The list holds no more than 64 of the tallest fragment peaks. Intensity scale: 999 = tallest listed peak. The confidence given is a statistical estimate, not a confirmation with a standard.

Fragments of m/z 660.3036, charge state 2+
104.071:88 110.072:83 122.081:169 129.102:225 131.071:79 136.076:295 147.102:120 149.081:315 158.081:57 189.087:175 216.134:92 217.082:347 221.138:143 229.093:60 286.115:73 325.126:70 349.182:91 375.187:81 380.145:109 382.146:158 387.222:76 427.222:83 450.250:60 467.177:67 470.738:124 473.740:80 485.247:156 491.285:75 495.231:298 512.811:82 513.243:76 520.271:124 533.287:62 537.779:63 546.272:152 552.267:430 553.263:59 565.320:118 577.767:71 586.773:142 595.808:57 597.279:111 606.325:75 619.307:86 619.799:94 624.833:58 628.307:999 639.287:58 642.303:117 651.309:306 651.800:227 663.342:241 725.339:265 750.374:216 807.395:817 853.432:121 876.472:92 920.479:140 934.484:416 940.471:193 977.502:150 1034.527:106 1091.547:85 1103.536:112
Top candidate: SEYSKQM[Oxidation]QRF
Certainty: 0.99
Modified residues: oxidation on M7 | Calculated monoisotopic mass: 1318.5976 Da | Error: -3.7 ppm | Explained intensity: 42% | Bonds covered: 7 of 9 | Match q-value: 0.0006 | Observed mass: 1318.593 Da | Residues whose order the peaks leave open: S1-E2, Q8-R9
Peak labels: 450.250 (y3 +QRF); 597.279 (y4 +M[Oxidation]); 725.339 (y5 +Q); 853.432 (y6 +K); 427.222 (y6 2+); 940.471 (y7 +S); 470.738 (y7 2+); 1103.536 (y8 +Y); 552.267 (y8 2+); 217.082 (b2 +SE); 380.145 (b3 +Y); 467.177 (b4 +S); 577.767 (b9 2+); 533.287 (y4-CH4SO); 876.472 (y7-CH4SO); 520.271 (y8-CH4SO 2+); 189.087 (a2); 628.307 (precursor-CH4SO 2+); 651.309 (precursor-H2O 2+); 651.800 (precursor-NH3 2+); 136.076 (imm. Y)

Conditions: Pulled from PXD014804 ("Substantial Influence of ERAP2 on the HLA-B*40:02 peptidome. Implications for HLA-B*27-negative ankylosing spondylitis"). Sample origin: Homo sapiens. Conditions of this sample: strain: HMy2.C1R transfected with HLA-B*40:02; material: B lymphoblastoid cells; extract: HLA class I-bound peptides (W6/32 immunoaffinity, acid elution). These are peptides measured without any protease digest. Fragmentation: HCD; instrument: Q Exactive.